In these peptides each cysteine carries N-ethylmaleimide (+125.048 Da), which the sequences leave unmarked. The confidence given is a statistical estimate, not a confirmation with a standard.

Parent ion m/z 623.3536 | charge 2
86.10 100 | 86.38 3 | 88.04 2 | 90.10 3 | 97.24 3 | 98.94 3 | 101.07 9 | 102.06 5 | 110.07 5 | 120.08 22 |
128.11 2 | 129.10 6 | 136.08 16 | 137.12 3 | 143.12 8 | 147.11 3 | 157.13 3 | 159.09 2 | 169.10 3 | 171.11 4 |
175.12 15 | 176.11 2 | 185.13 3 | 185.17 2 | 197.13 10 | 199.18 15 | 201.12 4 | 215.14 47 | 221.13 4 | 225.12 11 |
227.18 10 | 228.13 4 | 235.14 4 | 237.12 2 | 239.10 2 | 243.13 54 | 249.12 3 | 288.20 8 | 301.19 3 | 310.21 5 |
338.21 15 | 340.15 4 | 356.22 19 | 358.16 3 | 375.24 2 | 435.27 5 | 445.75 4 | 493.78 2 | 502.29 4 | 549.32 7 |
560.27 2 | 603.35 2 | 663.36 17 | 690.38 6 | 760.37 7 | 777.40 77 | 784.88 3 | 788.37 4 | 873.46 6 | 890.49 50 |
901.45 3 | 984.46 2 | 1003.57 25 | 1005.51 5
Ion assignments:
mz,ion
175.12,y(1) +R
288.20,y(2) +L
435.27,y(3) +F
549.32,y(4) +N
663.36,y(5) +N
777.40,y(6) +N
890.49,y(7) +L
445.75,y(7)^2
1003.57,y(8) +L
502.29,y(8)^2
243.13,b(2) +EL
356.22,b(3) +L
760.37,y(6)-17
873.46,y(7)-17
493.78,y(8)-17^2
225.12,b(2)-18
338.21,b(3)-18
102.06,a(1)
215.14,a(2)
199.18,internal-LL-28
227.18,internal-LL
228.13,internal-LN
86.10,imm(L/I)
120.08,imm(F)
Proposed peptides:
1. ELLLNNNFLR | almost certain
Modified residues: none; Monoisotopic mass: 1244.6877 Da; Mass error: +4.0 ppm; Bonds covered: 8 of 9; Source protein: poly(A)-specific ribonuclease (twin, Q8IMX1); Residues: 124-133; Measured neutral mass: 1244.693 Da; Residues the ladder does not order: E1-L2

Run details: Source species: Drosophila melanogaster. Protease: trypsin. Acquisition: HCD on Q Exactive Plus.